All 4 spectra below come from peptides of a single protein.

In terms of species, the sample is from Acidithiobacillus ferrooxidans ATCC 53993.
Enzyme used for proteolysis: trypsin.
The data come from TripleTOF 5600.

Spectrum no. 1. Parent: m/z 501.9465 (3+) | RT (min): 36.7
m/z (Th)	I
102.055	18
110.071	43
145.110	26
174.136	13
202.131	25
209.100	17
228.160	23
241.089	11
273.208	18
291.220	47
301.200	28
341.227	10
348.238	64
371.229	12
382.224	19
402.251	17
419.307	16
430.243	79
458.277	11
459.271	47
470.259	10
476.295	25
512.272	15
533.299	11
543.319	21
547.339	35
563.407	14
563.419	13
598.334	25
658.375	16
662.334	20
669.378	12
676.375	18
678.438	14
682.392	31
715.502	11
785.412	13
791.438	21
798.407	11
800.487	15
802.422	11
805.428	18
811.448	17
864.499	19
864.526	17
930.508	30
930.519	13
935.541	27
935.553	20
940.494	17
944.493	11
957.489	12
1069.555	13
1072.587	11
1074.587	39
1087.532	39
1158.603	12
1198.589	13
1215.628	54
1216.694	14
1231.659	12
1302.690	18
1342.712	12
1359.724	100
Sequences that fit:
#1 [+144.1021]-GVELREEAQGK[+144.1021] [99%]
Assigned peaks:
102.055: imm(E)
145.110: whole tag
174.136: a1+
202.131: b1+
273.208: a2+
291.220: y1+
301.200: b2+
348.238: y2+
402.251: a3+
430.243: b3+
459.271: y3-NH3+
470.259: b7-H2O++
476.295: y3+
543.319: b4+
547.339: y4+
658.375: y5-H2O+
676.375: y5+
682.392: b5-NH3+
805.428: y6+
811.448: b6-NH3+
940.494: b7-NH3+
944.493: y7-NH3+
1074.587: y8+
1302.690: y10+

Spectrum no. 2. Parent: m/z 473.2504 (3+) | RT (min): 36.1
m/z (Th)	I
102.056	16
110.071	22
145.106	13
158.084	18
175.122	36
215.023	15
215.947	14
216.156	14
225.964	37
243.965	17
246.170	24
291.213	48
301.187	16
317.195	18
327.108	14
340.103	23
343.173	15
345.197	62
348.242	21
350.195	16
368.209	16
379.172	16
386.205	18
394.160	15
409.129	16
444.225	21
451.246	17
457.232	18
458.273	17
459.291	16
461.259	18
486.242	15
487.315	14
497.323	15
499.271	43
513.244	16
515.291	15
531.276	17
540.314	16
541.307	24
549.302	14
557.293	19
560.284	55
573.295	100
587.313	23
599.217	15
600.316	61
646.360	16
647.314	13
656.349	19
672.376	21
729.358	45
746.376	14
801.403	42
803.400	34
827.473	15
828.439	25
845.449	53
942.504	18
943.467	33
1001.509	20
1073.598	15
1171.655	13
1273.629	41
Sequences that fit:
#1 [+144.1021]-AEIDVETNRAR [99%]
Assigned peaks:
175.122: y1+
317.195: a2+
458.273: b3+
499.271: y4-NH3+
573.295: b4+
600.316: y5-NH3+
672.376: b5+
729.358: y6-NH3+
746.376: y6+
801.403: b6+
828.439: y7-NH3+
845.449: y7+
943.467: y8-NH3+

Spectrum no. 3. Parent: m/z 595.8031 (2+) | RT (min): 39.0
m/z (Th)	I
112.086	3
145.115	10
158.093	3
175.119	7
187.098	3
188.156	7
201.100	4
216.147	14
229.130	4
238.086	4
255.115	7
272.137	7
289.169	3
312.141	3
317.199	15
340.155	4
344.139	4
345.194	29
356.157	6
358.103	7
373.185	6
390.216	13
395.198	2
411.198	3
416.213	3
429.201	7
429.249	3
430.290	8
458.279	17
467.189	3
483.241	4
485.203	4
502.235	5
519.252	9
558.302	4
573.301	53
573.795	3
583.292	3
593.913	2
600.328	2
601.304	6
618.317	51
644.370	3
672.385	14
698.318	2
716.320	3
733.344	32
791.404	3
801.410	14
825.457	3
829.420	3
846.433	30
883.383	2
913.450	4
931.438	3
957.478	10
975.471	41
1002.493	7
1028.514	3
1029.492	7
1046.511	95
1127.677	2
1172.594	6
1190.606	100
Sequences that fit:
#1 [+144.1021]-AEIDVETNR [99%]
Assigned peaks:
112.086: imm(R-NH3)
158.093: y1-NH3+
175.119: y1+
216.147: b1+
272.137: y2-NH3+
317.199: a2+
345.194: b2+
373.185: y3-NH3+
390.216: y3+
458.279: b3+
502.235: y4-NH3+
519.252: y4+
573.301: b4+
601.304: y5-NH3+
618.317: y5+
716.320: y6-NH3+
733.344: y6+
801.410: b6+
829.420: y7-NH3+
846.433: y7+
957.478: y8-H2O+
975.471: y8+
1190.606: precursor+

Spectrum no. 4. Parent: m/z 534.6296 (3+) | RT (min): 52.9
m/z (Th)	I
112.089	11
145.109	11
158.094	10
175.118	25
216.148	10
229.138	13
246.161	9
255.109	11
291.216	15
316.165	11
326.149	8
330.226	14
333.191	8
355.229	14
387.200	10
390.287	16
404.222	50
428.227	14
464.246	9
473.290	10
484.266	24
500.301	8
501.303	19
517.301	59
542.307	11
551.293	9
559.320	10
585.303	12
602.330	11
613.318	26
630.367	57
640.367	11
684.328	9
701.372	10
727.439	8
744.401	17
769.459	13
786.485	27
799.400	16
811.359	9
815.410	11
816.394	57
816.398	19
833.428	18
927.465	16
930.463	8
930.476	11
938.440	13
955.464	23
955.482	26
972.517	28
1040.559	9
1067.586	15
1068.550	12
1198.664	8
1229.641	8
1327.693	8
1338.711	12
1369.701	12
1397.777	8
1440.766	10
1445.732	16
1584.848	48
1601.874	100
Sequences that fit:
#1 [+144.1021]-AREEADRIIASAR [99%]
Assigned peaks:
145.109: whole tag
158.094: y1-NH3+
175.118: y1+
216.148: b1+
246.161: y2+
316.165: y3-NH3+
333.191: y3+
387.200: y4-NH3+
404.222: y4+
473.290: a3+
484.266: b3-NH3+
517.301: y5+
542.307: y10-H2O++
613.318: b4-NH3+
701.372: b5+
769.459: y7-NH3+
786.485: y7+
816.398: b6+
955.464: b7-NH3+
972.517: b7+
1067.586: b8-H2O+
1068.550: b8-NH3+
1198.664: b9+
1338.711: b11-H2O+
1369.701: y12-NH3+

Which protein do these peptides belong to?
ATP synthase subunit b (atpF, B5ER46).

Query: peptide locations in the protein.
GVELREEAQGK (86-96), AREEADRIIASAR (97-109), AEIDVETNR (110-118), AEIDVETNRAR (110-120).

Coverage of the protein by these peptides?
35/159 residues (22%).